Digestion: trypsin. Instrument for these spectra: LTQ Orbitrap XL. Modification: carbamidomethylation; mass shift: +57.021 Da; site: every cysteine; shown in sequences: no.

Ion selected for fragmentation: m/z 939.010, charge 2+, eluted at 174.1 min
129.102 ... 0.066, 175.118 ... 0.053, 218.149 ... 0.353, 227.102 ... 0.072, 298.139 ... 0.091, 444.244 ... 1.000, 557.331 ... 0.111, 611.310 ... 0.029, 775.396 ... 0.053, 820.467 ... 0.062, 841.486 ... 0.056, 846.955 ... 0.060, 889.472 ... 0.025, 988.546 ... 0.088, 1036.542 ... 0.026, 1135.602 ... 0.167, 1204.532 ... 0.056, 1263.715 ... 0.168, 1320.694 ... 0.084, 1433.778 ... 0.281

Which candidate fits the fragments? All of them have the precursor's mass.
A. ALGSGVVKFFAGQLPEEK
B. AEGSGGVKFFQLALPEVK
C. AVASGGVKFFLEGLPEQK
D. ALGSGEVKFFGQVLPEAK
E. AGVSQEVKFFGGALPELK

D, peptide ALGSGEVKFFGQVLPEAK. For the b and y ions, the match counts are 1 for A, 1 for B, 0 for C, 13 for D and 0 for E.

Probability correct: 99%
Matched peaks: {"y4": 444.244, "y2": 218.149, "b14": 1433.778, "y11": 1263.715, "y10": 1135.602, "y5": 557.331, "int(PEA)": 298.139, "y9": 988.546, "b13": 1320.694, "int(PE)": 227.102, "y1-H2O": 129.102, "y16²⁺": 846.955, "y8": 841.486, "b12²⁺": 611.310, "b10": 1036.542, "b9": 889.472}